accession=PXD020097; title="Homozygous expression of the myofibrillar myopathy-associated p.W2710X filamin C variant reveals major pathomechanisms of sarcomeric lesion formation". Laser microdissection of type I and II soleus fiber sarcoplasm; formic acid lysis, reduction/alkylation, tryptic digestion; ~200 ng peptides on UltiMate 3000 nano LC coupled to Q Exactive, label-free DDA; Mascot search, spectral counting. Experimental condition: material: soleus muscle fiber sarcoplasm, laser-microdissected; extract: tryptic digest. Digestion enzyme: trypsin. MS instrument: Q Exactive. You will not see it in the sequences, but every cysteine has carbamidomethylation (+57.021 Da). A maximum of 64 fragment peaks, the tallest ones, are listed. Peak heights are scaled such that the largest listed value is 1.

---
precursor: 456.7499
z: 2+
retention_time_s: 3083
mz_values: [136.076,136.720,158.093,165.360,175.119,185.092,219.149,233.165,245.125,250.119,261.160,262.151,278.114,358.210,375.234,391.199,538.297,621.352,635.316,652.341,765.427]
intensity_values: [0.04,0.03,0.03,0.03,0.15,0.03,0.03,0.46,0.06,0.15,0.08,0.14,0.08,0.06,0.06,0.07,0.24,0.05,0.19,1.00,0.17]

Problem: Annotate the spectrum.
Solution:
- imm Y, 136.076
- y1-NH3, 158.093
- y1, 175.119
- a2, 233.165
- y2-NH3, 245.125
- int(NY-CO), 250.119
- b2, 261.160
- y2, 262.151
- int(NY), 278.114
- y3-NH3, 358.210
- y3, 375.234
- int(LNY), 391.199
- y4, 538.297
- y5-NH3, 635.316
- y5, 652.341
- y6, 765.427

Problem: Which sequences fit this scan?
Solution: FLNYLSR
Certainty: 99%
Could also be: -

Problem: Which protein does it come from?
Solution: Ryanodine receptor 1 (Ryr1, E9PZQ0), residues 4549 to 4555.

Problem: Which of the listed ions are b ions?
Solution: b2.

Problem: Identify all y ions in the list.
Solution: y1, y2, y3, y4, y5 and y6.

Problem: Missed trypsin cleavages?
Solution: None were missed.